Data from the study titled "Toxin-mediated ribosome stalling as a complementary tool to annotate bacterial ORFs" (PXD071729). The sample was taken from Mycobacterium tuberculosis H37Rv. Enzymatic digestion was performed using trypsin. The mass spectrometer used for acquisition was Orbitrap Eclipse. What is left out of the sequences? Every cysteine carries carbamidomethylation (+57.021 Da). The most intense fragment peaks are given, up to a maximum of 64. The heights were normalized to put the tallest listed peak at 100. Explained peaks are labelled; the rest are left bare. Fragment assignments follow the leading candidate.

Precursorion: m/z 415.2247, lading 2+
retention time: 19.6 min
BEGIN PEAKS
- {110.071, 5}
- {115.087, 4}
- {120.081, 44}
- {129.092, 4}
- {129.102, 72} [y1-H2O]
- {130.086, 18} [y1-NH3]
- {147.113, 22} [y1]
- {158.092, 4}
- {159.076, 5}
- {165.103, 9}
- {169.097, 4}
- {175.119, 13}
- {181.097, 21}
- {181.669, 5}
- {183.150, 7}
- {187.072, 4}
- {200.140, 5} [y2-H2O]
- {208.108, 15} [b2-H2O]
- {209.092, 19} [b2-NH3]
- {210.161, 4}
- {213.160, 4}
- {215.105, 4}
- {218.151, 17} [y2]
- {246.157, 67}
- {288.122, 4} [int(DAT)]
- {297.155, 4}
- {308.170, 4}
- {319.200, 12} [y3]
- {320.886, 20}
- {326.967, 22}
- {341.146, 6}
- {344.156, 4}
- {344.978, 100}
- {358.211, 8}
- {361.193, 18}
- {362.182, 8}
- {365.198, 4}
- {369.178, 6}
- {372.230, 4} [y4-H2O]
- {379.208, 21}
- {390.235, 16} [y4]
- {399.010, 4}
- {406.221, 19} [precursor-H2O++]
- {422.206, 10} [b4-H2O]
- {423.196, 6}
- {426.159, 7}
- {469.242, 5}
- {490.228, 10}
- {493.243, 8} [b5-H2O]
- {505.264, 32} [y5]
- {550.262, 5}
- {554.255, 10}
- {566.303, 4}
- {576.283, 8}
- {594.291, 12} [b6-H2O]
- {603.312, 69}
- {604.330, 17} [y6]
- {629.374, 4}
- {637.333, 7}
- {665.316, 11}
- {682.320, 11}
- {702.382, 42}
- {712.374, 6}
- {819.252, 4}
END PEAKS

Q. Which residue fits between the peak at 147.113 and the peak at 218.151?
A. Spacing 71.038 -> alanine (A), residue mass 71.037.

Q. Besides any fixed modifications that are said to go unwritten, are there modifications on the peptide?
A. None to report.

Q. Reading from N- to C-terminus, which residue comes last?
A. It is lysine (K).

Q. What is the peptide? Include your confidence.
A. QPVDATAK (secure)

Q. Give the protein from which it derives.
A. Probable restriction system protein Mrr (mrr, I6Y9K2), residues 119 to 126.

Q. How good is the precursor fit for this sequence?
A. That is an error of +0.9 ppm, since the calculated m/z is 415.2243.